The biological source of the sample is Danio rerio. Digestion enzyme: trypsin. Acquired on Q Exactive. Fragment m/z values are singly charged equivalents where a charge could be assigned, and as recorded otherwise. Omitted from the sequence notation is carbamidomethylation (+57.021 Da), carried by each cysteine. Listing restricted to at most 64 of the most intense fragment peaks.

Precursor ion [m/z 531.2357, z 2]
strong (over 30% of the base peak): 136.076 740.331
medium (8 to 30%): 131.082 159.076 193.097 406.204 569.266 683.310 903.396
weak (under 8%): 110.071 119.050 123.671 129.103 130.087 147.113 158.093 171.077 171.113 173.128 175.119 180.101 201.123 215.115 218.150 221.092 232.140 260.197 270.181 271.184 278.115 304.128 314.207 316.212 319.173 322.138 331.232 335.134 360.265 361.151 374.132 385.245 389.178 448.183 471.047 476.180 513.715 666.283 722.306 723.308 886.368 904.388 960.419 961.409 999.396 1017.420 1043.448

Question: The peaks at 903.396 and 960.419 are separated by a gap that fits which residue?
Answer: The residue matching the gap of 57.023 is glycine (G), residue mass 57.021.

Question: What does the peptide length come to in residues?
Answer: 10 residues long.

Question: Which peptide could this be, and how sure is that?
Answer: TGYGNYSSGR
Probability: 99%

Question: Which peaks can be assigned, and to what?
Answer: a2+ = 131.08; imm. Y = 136.08; y1-NH3+ = 158.09; b2+ = 159.08; y1+ = 175.12; internal-GY-CO = 193.10; y2-NH3+ = 215.12; internal-GY = 221.09; y2+ = 232.14; internal-NY = 278.12; b3-H2O+ = 304.13; y3+ = 319.17; b3+ = 322.14; internal-YGN = 335.13; b4-H2O+ = 361.15; y4-NH3+ = 389.18; y4+ = 406.20; b5-NH3+ = 476.18; y5+ = 569.27; y6-NH3+ = 666.28; y6+ = 683.31; y7-NH3+ = 723.31; y7+ = 740.33; y8-NH3+ = 886.37; y8+ = 903.40; y9+ = 960.42

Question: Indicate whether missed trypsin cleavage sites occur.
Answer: No missed cleavages.

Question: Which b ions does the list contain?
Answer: b2 and b3.